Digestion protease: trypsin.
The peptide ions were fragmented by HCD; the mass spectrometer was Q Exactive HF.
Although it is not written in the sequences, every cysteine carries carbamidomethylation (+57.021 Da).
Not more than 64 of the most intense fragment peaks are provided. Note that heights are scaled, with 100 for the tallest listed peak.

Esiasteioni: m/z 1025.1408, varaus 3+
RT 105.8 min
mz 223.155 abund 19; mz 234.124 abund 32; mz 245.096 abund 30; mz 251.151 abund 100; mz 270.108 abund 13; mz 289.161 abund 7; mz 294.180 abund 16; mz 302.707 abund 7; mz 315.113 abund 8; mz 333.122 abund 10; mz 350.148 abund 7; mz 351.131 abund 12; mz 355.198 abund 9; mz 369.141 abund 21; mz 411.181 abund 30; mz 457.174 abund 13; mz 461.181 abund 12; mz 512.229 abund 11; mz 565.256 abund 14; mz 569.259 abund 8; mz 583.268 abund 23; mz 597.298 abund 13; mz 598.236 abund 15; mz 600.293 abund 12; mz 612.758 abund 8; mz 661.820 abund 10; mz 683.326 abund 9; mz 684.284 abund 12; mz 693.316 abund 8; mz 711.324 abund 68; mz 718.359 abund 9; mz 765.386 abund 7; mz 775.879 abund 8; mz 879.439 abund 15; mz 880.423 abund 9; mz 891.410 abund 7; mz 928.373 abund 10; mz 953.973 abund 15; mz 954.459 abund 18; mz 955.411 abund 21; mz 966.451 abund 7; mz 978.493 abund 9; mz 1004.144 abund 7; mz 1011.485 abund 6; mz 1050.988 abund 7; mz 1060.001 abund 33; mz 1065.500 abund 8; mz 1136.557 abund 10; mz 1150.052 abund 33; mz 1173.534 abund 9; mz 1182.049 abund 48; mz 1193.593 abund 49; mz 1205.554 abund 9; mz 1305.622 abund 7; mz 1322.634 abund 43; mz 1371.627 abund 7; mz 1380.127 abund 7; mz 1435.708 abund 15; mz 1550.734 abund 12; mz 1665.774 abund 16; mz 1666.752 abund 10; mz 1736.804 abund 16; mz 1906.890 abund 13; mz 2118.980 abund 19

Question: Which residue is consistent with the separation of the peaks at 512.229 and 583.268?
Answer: The peaks are 71.039 apart, matching alanine (A) with residue mass 71.037.

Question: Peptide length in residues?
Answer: Residues: 28.

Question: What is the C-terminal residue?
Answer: Lysine, K.

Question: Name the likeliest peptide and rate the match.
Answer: LHCTAQPM(+15.99)PDGLADDIEGGTVNARDEFK
Match confidence: confident

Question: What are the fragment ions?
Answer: a2 223.16; internal-PM(+15.99) 245.10; b2 251.15; internal-PDG 270.11; y2 294.18; internal-CTA-H2O 315.11; internal-CTA 333.12; b3 411.18; internal-PM(+15.99)PD 457.17; internal-CTAQ 461.18; b4 512.23; b5-H2O 565.26; internal-PDGLAD 569.26; b5 583.27; y11²⁺ 597.30; b11²⁺ 612.76; y12²⁺ 661.82; a6 683.33; b6-H2O 693.32; b6 711.32; y13²⁺ 718.36; y6 765.39; y14²⁺ 775.88; y7 879.44; b8-CH4SO 891.41; y18²⁺ 953.97; b8 955.41; y8 978.49; y19²⁺ 1011.49; y20-H2O²⁺ 1050.99; y20²⁺ 1060.00; y10 1136.56; y22-CH4SO²⁺ 1150.05; y22-NH3²⁺ 1173.53; y22²⁺ 1182.05; y11 1193.59; y12-NH3 1305.62; y12 1322.63; y13 1435.71; y14 1550.73; y15 1665.77; y16 1736.80; y18 1906.89; y20 2118.98

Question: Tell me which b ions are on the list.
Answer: b2, b3, b4, b5, b6, b8 and b11.